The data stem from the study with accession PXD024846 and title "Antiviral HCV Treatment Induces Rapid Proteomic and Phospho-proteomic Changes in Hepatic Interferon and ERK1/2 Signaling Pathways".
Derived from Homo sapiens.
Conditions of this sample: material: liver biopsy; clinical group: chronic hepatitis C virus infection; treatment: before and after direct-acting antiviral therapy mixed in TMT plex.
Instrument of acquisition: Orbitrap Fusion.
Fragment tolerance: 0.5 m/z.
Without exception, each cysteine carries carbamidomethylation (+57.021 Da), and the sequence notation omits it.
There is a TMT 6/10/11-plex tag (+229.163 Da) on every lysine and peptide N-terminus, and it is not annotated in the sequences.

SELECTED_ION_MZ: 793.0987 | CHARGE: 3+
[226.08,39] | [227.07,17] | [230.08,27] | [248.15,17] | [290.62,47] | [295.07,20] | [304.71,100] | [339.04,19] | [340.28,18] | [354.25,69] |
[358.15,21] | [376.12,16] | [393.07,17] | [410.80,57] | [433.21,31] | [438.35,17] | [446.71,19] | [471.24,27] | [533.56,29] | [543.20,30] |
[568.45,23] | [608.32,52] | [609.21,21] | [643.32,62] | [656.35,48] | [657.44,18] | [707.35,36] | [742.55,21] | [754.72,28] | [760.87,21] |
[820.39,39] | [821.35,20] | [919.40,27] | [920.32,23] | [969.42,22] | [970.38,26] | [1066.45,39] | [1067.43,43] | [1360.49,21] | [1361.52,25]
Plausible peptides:
* QLHVLVPQS(ph)PPTDLPGLTR	0.99
Calculated monoisotopic mass: 2376.2769 Da
Error: -1.1 ppm
Matched intensity: 59%
Bond coverage: 11 of 18
Organism: Homo sapiens
Observed mass: 2376.274 Da
Fragment ions:
304.71: b3²⁺
354.25: b4²⁺
410.80: b5²⁺
608.32: b3
656.35: y6
1066.45: y10
820.39: b5
707.35: b4
543.20: y5
533.56: y10²⁺
754.72: b12-H3PO4²⁺
919.40: b6
471.24: b2
1361.52: y12
568.45: y11-H3PO4²⁺
969.42: y9
609.21: b3+i
358.15: b1
821.35: b5+i
657.44: y6+i